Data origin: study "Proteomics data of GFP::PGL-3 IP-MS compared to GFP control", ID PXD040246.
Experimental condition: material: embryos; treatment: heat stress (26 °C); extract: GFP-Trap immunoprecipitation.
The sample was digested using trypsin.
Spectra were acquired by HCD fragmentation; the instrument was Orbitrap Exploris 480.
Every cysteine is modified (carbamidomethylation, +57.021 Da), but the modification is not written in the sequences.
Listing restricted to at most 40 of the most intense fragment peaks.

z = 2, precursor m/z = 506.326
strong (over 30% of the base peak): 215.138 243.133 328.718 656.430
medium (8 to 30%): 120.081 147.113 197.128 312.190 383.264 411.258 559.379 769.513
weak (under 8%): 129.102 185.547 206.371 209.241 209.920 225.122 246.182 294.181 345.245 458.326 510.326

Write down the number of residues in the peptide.
Length: 9 residues.

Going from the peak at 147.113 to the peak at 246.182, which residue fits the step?
Difference 99.069, in line with valine (V) (residue mass 99.068).

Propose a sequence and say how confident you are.
EILPTLVVK 99%

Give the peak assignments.
y1 (147.11), y2 (246.18), y3 (345.25), y4 (458.33), y5 (559.38), y6 (656.43), y6++ (328.72), y7 (769.51), b2 (243.13), y1-H2O (129.10), b2-H2O (225.12), a2 (215.14), int. LPT-H2O (294.18), int. LPT (312.19), int. PTLV (411.26), int. PTLVV (510.33)

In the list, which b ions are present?
b2.

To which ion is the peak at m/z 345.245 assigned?
At m/z 345.245 the ion is y3, which denotes the last 3 residues (VVK), charge 1+.

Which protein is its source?
T-complex protein 1 subunit theta (cct-8, Q9N358), residues 140 to 148.

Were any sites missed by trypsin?
Zero.